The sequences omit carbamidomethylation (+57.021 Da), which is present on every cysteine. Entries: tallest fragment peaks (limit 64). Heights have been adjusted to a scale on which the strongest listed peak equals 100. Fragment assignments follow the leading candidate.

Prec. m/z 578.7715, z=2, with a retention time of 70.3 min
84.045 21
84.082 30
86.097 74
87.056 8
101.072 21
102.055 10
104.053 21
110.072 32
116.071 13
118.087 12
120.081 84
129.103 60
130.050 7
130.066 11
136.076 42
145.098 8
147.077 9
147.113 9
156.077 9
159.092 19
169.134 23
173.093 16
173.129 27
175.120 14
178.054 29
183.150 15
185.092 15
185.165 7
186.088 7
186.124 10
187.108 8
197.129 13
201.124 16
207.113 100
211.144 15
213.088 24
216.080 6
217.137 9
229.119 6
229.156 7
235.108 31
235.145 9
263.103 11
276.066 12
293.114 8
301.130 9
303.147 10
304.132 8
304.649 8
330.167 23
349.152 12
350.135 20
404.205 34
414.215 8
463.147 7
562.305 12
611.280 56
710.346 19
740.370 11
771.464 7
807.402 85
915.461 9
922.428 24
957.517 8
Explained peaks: y1 +R at 175.120 | y5 at 611.280 | y6 +V at 710.346 | y7 +P at 807.402 | y7++ at 404.205 | y8 +D at 922.428 | b2 +SF at 235.108 | b3 +D at 350.135 | a2 at 207.113 | imm E-H2O at 84.045 | imm E at 102.055 | imm F at 120.081 | imm Y at 136.076
Best candidate: SFDPVGSYER (prob. 99%)
Modifications: none | Error: +7.6 ppm | Share of listed intensity explained: 41% | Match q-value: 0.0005 | Protein: Proteasome subunit beta (NEMVEDRAFT_v1g191787, A7SNR2) | Position in protein: 139-148 | Taxon: Nematostella vectensis | Measured neutral mass: 1155.528 Da | Specificity: one end was not made by the enzyme

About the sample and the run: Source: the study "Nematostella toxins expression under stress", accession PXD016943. Species: Nematostella vectensis. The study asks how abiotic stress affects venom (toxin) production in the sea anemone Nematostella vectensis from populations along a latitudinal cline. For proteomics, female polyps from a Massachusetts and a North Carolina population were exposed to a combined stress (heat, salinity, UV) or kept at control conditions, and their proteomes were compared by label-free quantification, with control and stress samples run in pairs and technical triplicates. Experimental condition: material: whole polyps (3 females pooled); strain: North Carolina population; treatment: control (20 °C, normal conditions). Peptides were produced with trypsin as the protease. The instrument in this experiment was Q Exactive; ions were fragmented by HCD.